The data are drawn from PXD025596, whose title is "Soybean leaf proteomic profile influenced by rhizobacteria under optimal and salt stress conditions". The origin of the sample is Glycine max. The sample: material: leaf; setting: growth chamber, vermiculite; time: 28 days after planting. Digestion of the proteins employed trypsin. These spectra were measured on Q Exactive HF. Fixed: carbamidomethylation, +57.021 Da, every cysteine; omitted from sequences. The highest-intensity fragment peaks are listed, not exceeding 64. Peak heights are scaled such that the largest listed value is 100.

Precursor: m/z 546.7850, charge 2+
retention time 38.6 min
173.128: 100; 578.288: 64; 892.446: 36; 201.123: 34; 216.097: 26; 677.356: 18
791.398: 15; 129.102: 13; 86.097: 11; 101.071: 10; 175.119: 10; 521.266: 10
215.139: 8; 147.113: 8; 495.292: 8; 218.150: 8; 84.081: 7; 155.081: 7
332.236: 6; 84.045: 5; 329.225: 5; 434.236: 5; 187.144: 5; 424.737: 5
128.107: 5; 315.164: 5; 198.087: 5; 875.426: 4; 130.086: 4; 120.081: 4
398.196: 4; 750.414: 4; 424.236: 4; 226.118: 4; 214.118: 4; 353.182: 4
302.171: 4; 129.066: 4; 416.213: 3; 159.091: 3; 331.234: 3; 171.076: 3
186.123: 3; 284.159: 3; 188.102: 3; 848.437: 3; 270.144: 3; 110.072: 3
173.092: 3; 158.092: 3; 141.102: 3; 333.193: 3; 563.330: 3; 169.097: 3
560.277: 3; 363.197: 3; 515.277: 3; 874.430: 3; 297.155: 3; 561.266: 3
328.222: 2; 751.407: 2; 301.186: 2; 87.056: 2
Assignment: TVTNVGSATSR
Match probability: 99%
Elemental formula: C43H77N15O18
Calculated mass: 1091.5571 Da
Precursor error: -1.5 ppm
Share of listed intensity explained: 69%
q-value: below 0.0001
From protein: Cucumisin (GLYMA_14G064500, A0A368UIA9)
Residues: 620-630
Protein's organism: Glycine max
Residues the ladder does not order: T1-V2, T9-S10
Annotated peaks:
- 87.056: imm. N
- 155.081: int(AT-H2O)
- 158.092: y(1)-NH3
- 173.092: int(AT)
- 173.128: a(2)
- 175.119: y(1)
- 186.123: int(NV-CO)
- 188.102: int(TN-CO)
- 198.087: int(TN-H2O)
- 201.123: b(2)
- 214.118: int(NV)
- 216.097: int(TN)
- 284.159: b(3)-H2O
- 297.155: int(VTN-H2O)
- 302.171: b(3)
- 315.164: int(VTN)
- 363.197: y(3)
- 416.213: b(4)
- 434.236: y(4)
- 515.277: b(5)
- 521.266: y(5)
- 560.277: y(6)-H2O
- 561.266: y(6)-NH3
- 578.288: y(6)
- 677.356: y(7)
- 791.398: y(8)
- 874.430: y(9)-H2O
- 875.426: y(9)-NH3
- 892.446: y(9)